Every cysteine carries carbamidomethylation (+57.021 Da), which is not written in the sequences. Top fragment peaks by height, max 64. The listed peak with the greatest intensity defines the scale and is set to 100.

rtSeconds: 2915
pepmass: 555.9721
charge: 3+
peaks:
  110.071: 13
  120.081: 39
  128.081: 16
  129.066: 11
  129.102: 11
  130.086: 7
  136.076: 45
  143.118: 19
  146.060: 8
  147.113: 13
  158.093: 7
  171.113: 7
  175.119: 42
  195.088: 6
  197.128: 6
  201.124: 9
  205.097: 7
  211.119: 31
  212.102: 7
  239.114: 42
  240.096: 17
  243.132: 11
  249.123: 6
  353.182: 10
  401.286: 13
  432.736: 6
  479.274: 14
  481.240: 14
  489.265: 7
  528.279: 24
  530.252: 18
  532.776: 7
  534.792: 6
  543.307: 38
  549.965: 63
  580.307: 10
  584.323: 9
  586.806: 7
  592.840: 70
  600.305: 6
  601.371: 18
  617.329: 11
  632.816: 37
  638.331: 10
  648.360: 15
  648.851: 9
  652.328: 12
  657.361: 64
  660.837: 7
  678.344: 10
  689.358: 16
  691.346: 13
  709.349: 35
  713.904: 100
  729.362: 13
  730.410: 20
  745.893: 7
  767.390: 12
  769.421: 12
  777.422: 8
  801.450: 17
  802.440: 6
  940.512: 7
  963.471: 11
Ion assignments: 158.093 y(1)-NH3, 175.119 y(1), 212.102 a(2), 240.096 b(2), 243.132 internal LE, 353.182 b(3), 401.286 y(3), 479.274 y(8)++, 534.792 y(9)-NH3++, 543.307 y(9)++, 549.965 precursor-H2O+++, 584.323 y(10)-NH3++, 592.840 y(10)++, 601.371 y(5), 648.360 y(11)-H2O++, 648.851 y(11)-NH3++, 657.361 y(11)++, 691.346 b(6)-H2O, 709.349 b(6), 713.904 y(12)++, 730.410 y(6), 769.421 y(13)-NH3++, 801.450 y(7), 940.512 y(8)-NH3
Suggested sequence: [Gln->pyro-Glu]-QQLEVQRAEAELLR, probability 90%
PTMs: cyclisation to pyroglutamate on the N-terminus
Monoisotopic mass: 1664.8846 Da
Mass error: +5.9 ppm
Intensity explained: 53%
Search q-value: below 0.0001
From protein: Homer protein homolog 3 (Homer3, Q99JP6)
Species: Mus musculus
Residues whose order the peaks leave open: Q1-Q2, A10-E11

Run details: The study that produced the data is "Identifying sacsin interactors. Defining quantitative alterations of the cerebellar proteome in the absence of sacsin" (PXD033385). The study's record names Homo sapiens and Mus musculus. The study asks what sacsin, the protein lost in the neurodegenerative ataxia ARSACS, does in neurons. Endogenous sacsin was immunoprecipitated from SH-SY5Y cells differentiated into neurons, with SACS knockout cells as the negative control, to find its interactors. Label-free proteomics compared cerebella of 5-month-old Sacs knockout and wild-type mice (3 each, each injected twice). The sample: strain: C57BL/6; material: cerebellum; genotype: Sacs knockout; extract: whole tissue lysate (8 M urea); method: Orbitrap Exploris 480. Cleavage enzyme: trypsin. Fragmentation was done with HCD.